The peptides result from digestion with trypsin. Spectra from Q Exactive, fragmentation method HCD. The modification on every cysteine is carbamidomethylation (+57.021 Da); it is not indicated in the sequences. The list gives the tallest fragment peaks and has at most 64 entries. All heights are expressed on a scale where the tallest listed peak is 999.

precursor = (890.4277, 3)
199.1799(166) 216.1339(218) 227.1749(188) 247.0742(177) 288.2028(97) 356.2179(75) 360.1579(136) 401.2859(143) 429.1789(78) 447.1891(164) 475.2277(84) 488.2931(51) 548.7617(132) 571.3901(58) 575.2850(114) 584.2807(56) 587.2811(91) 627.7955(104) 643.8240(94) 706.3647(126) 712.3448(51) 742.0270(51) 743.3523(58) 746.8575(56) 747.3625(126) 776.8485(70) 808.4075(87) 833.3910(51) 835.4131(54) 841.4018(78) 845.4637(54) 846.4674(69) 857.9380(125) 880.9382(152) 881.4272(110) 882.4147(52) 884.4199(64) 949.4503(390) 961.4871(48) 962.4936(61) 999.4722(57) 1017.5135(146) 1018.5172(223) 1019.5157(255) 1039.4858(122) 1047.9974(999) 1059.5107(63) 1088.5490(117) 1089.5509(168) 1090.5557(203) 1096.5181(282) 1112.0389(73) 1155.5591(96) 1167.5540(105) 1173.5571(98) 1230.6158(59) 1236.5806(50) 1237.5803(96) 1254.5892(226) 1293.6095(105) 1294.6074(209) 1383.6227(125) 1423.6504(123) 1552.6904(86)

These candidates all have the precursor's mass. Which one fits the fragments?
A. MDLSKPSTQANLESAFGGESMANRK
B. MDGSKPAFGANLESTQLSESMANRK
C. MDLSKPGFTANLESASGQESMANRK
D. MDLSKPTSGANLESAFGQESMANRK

Choice A (MDLSKPSTQANLESAFGGESMANRK). Totals of matched b and y ions: 25 for A, 4 for B, 11 for C and 14 for D.

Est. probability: 99%
Interpreted peaks:
y20++ 1047.9974
y9 949.4503
y10 1096.5181
y12 1254.5892
int. SK 216.1339
b2 247.0742
b4 447.1891
b3 360.1579
y10++ 548.7617
y6 706.3647
y13 1383.6227
y20-NH3++ 1039.4858
b5 575.2850
y11 1167.5540
y12++ 627.7955
b11 1173.5571
y22++ 1155.5591
b12++ 643.8240
b11++ 587.2811
y23+++ 808.4075
y9++ 475.2277
y16++ 841.4018
b4-H2O 429.1789
y21++ 1112.0389
precursor-H2O+++ 884.4199
b10 1059.5107
b14-NH3++ 743.3523
y19++ 999.4722
y11++ 584.2807
y7 835.4131
y4 488.2931
y12-H2O 1236.5806
Another precursor seems to contribute: LLEEGM[Oxidation]AGDNCGLLLR (2+), giving b2 227.1749, y2 288.2028, b3 356.2179, y3 401.2859, y5 571.3901, y7 845.4637, y9 1017.5135, y10 1088.5490